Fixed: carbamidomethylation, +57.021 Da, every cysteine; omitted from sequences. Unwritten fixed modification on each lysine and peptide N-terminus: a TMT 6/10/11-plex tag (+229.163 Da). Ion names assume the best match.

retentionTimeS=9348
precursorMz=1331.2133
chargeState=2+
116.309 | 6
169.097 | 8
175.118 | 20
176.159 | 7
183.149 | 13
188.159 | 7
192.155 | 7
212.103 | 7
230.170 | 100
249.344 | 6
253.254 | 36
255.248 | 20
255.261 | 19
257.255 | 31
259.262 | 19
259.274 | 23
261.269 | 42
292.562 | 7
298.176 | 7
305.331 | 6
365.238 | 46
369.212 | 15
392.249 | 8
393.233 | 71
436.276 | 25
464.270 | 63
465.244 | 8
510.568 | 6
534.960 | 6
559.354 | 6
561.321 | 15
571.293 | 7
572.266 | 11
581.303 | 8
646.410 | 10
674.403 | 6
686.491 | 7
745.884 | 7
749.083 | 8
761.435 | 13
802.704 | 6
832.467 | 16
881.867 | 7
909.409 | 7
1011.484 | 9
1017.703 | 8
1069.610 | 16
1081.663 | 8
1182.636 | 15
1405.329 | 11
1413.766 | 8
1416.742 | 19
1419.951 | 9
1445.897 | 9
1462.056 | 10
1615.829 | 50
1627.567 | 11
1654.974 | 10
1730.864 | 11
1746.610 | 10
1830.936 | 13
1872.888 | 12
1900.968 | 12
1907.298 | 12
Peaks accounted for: 175.118 -> y1, 230.170 -> whole tag, 298.176 -> internal-PIS, 365.238 -> a1, 369.212 -> internal-APIS, 393.233 -> b1, 436.276 -> a2, 464.270 -> b2, 559.354 -> y5, 561.321 -> b3, 581.303 -> internal-PALNNA, 646.410 -> a4, 674.403 -> b4, 761.435 -> b5, 832.467 -> b6, 1182.636 -> y11, 1416.742 -> y13, 1615.829 -> y15, 1730.864 -> y16, 1900.968 -> y18
Call: YAPISAVDQASFNPALNNAVTLR
Estimated confidence: high, 99%
Molecular formula: C116[13C]4H190N31[15N]O36; Monoisotopic mass: 2660.4125 Da; Precursor error: -0.2 ppm; Share of listed intensity explained: 51%; Backbone bonds with an ion: 12 of 22; Protein: Hemicentin (MGAL_10B047027, A0A8B6FU41)

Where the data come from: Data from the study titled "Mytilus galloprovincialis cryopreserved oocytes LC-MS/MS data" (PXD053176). The sample derives from Mytilus galloprovincialis. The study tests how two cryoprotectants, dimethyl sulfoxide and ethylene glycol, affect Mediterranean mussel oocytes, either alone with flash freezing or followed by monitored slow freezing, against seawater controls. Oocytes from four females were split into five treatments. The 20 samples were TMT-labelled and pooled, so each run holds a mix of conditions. Conditions of this sample: material: oocytes; multiplexed conditions: seawater control, DMSO 1.5 M, ethylene glycol 1.5 M, each cryoprotectant with flash freezing or monitored slow freezing; fraction: 8. The protease used was trypsin. The instrument in this experiment was LTQ Orbitrap Elite.